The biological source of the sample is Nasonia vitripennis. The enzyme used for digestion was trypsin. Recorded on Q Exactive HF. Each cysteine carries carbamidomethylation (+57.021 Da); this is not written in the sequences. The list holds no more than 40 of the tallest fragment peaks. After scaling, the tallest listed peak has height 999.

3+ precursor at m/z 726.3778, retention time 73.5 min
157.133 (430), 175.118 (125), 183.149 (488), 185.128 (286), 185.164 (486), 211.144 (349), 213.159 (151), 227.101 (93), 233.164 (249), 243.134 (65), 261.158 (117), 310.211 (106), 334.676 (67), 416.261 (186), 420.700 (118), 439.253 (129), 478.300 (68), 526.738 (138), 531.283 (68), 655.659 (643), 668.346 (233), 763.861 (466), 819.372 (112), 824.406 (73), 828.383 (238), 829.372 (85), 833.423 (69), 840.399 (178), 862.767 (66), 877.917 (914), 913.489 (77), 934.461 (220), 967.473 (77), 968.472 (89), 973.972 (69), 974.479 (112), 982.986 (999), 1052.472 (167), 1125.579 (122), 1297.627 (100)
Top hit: IVPIVEPEILPDGDHDLQR with a sodium ion in place of a proton (+21.982 Da) (unlocalised), 90%
Source protein: Fructose-bisphosphate aldolase (100118253, A0A7M7Q3V4) | Observed mass: 2176.112 Da
Identified fragments: 175.118 is y1 | 183.149 is internal PI-CO | 185.164 is a2 | 211.144 is internal PI | 213.159 is b2 | 227.101 is internal EP | 310.211 is b3 | 334.676 is y5++ | 416.261 is y3 | 420.700 is y7++ | 439.253 is internal PIVE | 526.738 is y9++ | 531.283 is y4 | 655.659 is y17+++ | 668.346 is y5 | 763.861 is y13++ | 819.372 is y14-H2O++ | 828.383 is y14++ | 840.399 is y7 | 877.917 is y15++ | 934.461 is y16++ | 973.972 is y17-H2O++ | 974.479 is y17-NH3++ | 982.986 is y17++ | 1052.472 is y9